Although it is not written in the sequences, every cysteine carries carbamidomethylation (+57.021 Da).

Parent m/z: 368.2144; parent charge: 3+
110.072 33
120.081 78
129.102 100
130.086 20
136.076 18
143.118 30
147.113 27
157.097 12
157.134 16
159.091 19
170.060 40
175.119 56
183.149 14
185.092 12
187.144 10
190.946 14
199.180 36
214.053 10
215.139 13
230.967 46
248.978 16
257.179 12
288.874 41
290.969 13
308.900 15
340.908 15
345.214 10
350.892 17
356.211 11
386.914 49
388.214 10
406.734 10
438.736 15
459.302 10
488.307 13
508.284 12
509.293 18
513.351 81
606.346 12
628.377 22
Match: LLTM(+15.99)DPIKR
Reliability: 0.99
Mods: oxidation on M4
Precursor error: -0.2 ppm
Share of listed intensity explained: 25%
Measured neutral mass: 1101.621 Da
Order not fixed by the main ion series: P6-K8
Peaks accounted for:
175.12 y1
513.35 y4
257.18 y4++
628.38 y5
388.21 y6++
438.74 y7++
356.21 y6-CH4SO++
406.73 y7-CH4SO++
199.18 a2

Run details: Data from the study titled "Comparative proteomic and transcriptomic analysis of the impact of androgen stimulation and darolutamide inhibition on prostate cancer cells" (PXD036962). This sample is of Homo sapiens origin. Sample conditions: strain: VCaP; material: prostate cancer cell line. The sample was digested using trypsin. The instrument in this experiment was Q Exactive Plus; ions were fragmented by HCD.